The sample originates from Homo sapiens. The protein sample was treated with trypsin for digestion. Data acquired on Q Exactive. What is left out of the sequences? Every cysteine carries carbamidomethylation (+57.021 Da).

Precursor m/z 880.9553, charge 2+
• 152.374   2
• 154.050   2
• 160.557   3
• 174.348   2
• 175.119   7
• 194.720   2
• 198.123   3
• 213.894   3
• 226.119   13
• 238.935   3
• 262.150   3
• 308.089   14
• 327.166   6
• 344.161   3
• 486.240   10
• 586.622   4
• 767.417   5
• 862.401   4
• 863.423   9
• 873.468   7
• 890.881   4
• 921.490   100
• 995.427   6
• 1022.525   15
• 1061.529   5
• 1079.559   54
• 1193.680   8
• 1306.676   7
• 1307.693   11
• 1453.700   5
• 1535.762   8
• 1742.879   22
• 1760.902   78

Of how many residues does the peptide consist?
Residue count: 17.

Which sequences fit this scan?
PQTQNLGTPGPALSHSR
Conf.: 0.99

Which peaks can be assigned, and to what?
175.12 y1; 262.15 y2; 486.24 y4; 767.42 y7; 921.49 y9; 1022.53 y10; 1079.56 y11; 1306.68 y13; 226.12 b2; 327.17 b3; 198.12 a2; 1760.90 p